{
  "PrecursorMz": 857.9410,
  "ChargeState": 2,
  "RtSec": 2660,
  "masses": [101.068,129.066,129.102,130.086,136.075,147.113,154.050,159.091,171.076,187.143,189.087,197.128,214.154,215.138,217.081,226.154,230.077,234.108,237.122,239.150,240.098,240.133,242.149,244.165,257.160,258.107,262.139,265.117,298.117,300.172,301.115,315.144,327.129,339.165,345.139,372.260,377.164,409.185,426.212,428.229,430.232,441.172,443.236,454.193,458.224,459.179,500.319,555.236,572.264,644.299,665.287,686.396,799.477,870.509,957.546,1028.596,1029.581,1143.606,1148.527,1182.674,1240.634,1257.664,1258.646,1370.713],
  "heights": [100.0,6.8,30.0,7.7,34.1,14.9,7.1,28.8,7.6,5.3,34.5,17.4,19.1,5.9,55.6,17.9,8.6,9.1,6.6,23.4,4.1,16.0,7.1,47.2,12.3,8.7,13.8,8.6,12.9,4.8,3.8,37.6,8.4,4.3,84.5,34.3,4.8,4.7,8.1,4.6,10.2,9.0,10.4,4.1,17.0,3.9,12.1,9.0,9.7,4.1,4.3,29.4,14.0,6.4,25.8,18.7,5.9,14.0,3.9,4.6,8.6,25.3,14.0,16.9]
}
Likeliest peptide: SEQINDASALWQKPK
Estimated confidence: 99%
Elemental formula: C75H119N21O25; Calculated mass: 1713.8686 Da; Matched intensity: 64%; Cleavages seen: 13 of 14; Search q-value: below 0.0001; Source protein: Chaperone protein HtpG (htpG, A0AA87NRT2); Position in protein: 238-252; Measured neutral mass: 1713.867 Da
Ions assigned:
y1-H2O 129.102
y1-NH3 130.086
y1 147.113
imm W 159.091
a2 189.087
internal QI-CO 214.154
b2 217.081
y2-H2O 226.154
internal ND 230.077
internal EQ-H2O 240.098
internal QI 242.149
y2 244.165
internal QK 257.160
internal EQ 258.107
internal LW 300.172
internal NDA 301.115
internal WQ 315.144
b3-H2O 327.129
b3 345.139
y3 372.260
internal LWQ 428.229
internal WQK 443.236
b4 458.224
y4 500.319
b5-NH3 555.236
b5 572.264
y5 686.396
y6 799.477
y7 870.509
y8 957.546
y9 1028.596
y10 1143.606
y11-NH3 1240.634
y11 1257.664

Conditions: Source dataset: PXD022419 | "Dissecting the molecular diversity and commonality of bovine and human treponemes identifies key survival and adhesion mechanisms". Conditions of this sample: material: cell pellet. The enzyme used for digestion was trypsin. Which instrument? Q Exactive.